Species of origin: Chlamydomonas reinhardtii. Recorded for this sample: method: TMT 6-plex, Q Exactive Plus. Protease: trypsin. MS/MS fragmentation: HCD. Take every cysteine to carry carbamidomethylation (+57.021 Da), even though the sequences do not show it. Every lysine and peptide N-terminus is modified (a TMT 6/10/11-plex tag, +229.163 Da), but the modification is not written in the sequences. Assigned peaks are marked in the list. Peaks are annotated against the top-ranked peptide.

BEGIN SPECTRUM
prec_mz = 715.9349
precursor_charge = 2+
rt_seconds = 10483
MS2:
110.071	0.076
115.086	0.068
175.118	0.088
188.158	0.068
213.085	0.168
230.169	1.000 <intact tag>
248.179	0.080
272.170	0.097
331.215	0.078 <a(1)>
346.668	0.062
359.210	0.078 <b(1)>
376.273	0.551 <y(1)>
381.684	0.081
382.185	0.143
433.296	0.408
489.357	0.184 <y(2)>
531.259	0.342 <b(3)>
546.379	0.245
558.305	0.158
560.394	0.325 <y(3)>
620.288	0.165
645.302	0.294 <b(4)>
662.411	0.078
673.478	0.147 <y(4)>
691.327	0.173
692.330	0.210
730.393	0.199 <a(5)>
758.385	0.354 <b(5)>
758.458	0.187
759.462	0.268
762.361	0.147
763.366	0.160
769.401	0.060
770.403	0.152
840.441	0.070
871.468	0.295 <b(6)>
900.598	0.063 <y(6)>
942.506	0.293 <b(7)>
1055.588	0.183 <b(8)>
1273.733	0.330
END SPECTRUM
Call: EGDNLIAIK 99%
PTMs: only the fixed ones | Matched intensity: 54% | Bond coverage: 7 of 8 | Protein's organism: Chlamydomonas reinhardtii